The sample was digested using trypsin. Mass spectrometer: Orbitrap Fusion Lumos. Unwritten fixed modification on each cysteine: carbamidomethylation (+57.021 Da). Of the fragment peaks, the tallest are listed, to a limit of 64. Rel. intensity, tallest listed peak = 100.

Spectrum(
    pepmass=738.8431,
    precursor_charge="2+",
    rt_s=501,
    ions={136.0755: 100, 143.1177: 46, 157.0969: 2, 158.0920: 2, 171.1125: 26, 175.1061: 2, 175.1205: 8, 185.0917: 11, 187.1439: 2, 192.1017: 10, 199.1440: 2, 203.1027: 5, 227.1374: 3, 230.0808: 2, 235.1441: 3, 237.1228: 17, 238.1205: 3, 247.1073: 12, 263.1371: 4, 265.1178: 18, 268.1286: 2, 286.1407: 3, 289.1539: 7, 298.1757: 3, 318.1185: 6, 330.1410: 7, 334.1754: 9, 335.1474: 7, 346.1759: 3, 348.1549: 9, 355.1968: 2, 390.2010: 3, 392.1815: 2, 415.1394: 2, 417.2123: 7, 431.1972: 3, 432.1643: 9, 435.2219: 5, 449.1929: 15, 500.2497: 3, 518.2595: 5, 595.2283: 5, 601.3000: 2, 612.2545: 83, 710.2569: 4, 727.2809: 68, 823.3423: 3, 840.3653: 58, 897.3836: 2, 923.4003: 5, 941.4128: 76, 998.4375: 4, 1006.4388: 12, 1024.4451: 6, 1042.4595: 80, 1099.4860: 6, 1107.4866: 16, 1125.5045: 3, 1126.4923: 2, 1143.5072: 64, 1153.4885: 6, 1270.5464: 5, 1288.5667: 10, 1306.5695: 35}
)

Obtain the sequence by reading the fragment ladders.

For the precursor at m/z 738.8431 in charge state 2+, the neutral mass is 1475.672 Da.

y series, read from the C-terminus, beginning at water plus a proton (19.018):
y1 175.1205: +156.1027 = R
y2 335.1474: +160.0269 = C(+57.02)
y3 449.1929: +114.0455 = N
y4 612.2545: +163.0616 = Y
y5 727.2809: +115.0264 = D
y6 840.3653: +113.0844 = L/I
y7 941.4128: +101.0475 = T
y8 1042.4595: +101.0467 = T
y9 1143.5072: +101.0477 = T
y10 1306.5695: +163.0623 = Y
From the last y ion up to MH+: 170.11 = a gap consistent with A + V, or G + L/I

b series from the N-terminal end, starting value H+ (1.007):
b2 171.1125: +170.1052 = a gap consistent with A + V, or G + L/I
b3 334.1754: +163.0629 = Y
b4 435.2219: +101.0465 = T

These singly charged ions give only part of the sequence: <170.1052>YTTTLDYNCR. I and L are not distinguished.

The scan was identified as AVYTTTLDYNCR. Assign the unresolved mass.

AV accounts for the 170.1052 gap (calc. 170.106).
The peptide's calculated mass is 1475.671 Da.

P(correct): 99%
Identified fragments: 136.0755: immonium Y | 143.1177: a2 | 158.0920: y1-NH3 | 171.1125: b2 | 175.1061: TT-CO internal | 175.1205: y1 | 185.0917: TT-H2O internal | 203.1027: TT internal | 235.1441: VY-CO internal | 237.1228: YT-CO internal | 247.1073: YT-H2O internal | 263.1371: VY internal | 265.1178: YT internal | 318.1185: y2-NH3 | 334.1754: b3 | 335.1474: y2 | 392.1815: LDY internal | 417.2123: b4-H2O | 432.1643: y3-NH3 | 435.2219: b4 | 449.1929: y3 | 518.2595: b5-H2O | 595.2283: y4-NH3 | 612.2545: y4 | 710.2569: y5-NH3 | 727.2809: y5 | 823.3423: y6-NH3 | 840.3653: y6 | 923.4003: y7-H2O | 941.4128: y7 | 1024.4451: y8-H2O | 1042.4595: y8 | 1125.5045: b10-NH3 | 1143.5072: y9 | 1288.5667: y10-H2O | 1306.5695: y10